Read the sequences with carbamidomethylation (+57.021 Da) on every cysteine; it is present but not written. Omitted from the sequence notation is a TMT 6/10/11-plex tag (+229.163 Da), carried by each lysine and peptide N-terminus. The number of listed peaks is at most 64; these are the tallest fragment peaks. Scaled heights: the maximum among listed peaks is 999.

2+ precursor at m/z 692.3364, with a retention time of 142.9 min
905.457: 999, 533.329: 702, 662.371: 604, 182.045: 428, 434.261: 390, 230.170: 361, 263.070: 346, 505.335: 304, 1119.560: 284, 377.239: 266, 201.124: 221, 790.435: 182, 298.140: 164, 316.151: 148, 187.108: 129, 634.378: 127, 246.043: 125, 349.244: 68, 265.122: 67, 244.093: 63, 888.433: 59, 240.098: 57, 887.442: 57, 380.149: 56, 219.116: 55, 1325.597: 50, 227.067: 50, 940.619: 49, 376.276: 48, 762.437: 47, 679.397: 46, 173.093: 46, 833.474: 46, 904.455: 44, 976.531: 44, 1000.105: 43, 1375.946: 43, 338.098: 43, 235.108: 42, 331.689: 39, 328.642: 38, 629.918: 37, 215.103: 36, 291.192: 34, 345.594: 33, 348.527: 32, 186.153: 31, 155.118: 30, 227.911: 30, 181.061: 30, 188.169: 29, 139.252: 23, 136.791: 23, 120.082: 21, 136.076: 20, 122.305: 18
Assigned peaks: 265.12 -> y2 +M[+15.9949]V, 380.15 -> y3 +D, 377.24 -> b1 +F, 434.26 -> b2 +G, 533.33 -> b3 +V, 662.37 -> b4 +E, 790.44 -> b5 +Q, 905.46 -> b6 +D, 1119.56 -> b8 +VD, 201.12 -> y2-CH4SO, 316.15 -> y3-CH4SO, 887.44 -> b6-H2O, 888.43 -> b6-NH3, 349.24 -> a1, 505.34 -> a3, 634.38 -> a4, 762.44 -> a5, 187.11 -> int. DV-CO, 215.10 -> int. DV, 244.09 -> int. QD, 263.07 -> int. DM[+15.9949], 120.08 -> imm F, 230.17 -> intact tag
Call: FGVEQDVDM[+15.9949]V (secure, 99%)
Modified residues: oxidation on M9 | Elemental formula: C57[13C]4H95N12[15N]O21S | Monoisotopic mass: 1382.6591 Da | Precursor error: -0.6 ppm | Bond coverage: 8 of 9 | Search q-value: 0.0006 | Protein: Pyruvate kinase PKM (PKM, P14618) | Protein positions: 231-240 | Protein's organism: Homo sapiens | Peptide ends: one end was not made by the enzyme

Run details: The origin of the sample is Homo sapiens. Sample conditions: material: lung tissue; clinical group: never-smoker lung adenocarcinoma without EGFR or ALK alteration; extract: tryptic peptides, high-pH reversed-phase fraction, global proteome; fraction: 12. Protease used: trypsin. Fragment spectra were generated by HCD and measured on Q Exactive.